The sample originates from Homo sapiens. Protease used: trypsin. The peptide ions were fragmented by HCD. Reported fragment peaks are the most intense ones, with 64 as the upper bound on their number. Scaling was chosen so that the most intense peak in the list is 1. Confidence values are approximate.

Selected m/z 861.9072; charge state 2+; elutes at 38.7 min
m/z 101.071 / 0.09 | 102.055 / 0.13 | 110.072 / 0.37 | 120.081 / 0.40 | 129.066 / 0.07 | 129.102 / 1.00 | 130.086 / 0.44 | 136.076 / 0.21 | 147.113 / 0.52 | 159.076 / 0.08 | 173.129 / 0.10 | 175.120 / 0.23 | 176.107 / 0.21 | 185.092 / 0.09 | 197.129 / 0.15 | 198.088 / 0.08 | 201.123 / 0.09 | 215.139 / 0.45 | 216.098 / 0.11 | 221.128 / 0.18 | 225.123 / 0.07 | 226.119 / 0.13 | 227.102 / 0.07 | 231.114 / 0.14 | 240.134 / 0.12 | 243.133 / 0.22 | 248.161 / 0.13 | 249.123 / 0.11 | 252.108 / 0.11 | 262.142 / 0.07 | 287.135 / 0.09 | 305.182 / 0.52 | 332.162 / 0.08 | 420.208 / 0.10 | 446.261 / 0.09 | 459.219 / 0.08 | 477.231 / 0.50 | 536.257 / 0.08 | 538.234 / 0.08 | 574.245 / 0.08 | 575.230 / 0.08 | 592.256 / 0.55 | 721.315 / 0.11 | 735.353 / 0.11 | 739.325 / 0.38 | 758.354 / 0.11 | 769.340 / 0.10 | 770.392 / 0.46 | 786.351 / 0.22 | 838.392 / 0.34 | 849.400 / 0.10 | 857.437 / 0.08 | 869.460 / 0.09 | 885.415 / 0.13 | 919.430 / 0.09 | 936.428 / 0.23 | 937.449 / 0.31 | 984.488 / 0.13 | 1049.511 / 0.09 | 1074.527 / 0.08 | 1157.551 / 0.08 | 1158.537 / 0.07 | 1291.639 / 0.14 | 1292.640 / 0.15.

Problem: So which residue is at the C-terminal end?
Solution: Lysine (K)

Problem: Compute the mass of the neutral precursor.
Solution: 1721.800 Da, which is the difference m/z − 1.00728 multiplied by 2.

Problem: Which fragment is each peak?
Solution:
147.113 → y1 +K
248.161 → y2 +T
305.182 → y3 +G
420.208 → y4 +D
477.231 → y5 +G
592.256 → y6 +N[Deamidated]
739.325 → y7 +F
838.392 → y8 +V
1074.527 → y10 +HV
249.123 → b2 +FT
786.351 → b7
885.415 → b8 +V
984.488 → b9 +V
129.102 → y1-H2O
130.086 → y1-NH3
459.219 → y5-H2O
574.245 → y6-H2O
575.230 → y6-NH3
721.315 → y7-H2O
231.114 → b2-H2O
332.162 → b3-H2O
221.128 → a2
758.354 → a7
159.076 → GT internal
198.088 → TN-H2O internal
216.098 → TN internal
252.108 → NH internal
287.135 → TNA internal
110.072 → H immonium
120.081 → F immonium

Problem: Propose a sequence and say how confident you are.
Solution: FTTNANHVVFN[Deamidated]GDGTK
Probability: 99%

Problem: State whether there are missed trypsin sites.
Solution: None were missed.

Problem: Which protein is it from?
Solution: WD repeat and HMG-box DNA-binding protein 1 (WDHD1, O75717), residues 93 to 108.

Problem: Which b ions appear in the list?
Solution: b2, b7, b8 and b9.